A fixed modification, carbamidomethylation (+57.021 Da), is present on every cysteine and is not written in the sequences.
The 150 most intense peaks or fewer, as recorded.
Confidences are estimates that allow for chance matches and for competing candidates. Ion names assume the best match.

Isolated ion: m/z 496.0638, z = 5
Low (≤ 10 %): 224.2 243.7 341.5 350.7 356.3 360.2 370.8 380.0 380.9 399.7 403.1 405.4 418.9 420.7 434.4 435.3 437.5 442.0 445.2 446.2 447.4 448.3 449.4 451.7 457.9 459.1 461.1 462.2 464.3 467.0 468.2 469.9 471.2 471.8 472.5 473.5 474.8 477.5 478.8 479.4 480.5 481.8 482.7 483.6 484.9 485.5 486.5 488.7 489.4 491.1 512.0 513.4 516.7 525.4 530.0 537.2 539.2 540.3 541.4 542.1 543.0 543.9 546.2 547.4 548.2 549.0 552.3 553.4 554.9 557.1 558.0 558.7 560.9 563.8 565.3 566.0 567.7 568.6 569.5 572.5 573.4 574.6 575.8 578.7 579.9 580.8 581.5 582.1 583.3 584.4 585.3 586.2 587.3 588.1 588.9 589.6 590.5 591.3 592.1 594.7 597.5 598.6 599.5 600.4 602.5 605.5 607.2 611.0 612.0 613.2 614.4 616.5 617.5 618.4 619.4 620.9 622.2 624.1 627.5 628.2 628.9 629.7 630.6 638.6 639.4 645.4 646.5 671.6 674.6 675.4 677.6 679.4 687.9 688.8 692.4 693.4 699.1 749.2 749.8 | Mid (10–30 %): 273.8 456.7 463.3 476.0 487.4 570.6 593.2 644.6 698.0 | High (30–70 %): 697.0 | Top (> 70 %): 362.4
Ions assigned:
273.8 → y5 2+
447.4 → y4
483.6 → b10 2+
593.2 → y17 3+
613.2 → b6
697.0 → b14 2+
Assignment: TPDGNKSPAPKPSDLRPGDVSGKR
Reliability: 95%
Modifications: none; Chemical formula: C104H174N34O36; Theoretical neutral mass: 2475.2830 Da; Share of listed intensity explained: 15%; Bonds covered: 6 of 23; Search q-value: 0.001; Protein: Caldesmon 1 (CALD1, A0A3Q2I686); Protein's organism: Equus caballus; Order not shown by the fragments: T1-K6, P8-P10, K11-D14, L15-D19, S21-R24

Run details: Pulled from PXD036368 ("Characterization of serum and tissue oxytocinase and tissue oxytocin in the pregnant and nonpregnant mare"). Sample from Equus caballus. The peptides come from proteins digested with trypsin. Note that the instrument was Orbitrap Fusion. Fragment m/z values are accurate only to about 0.5.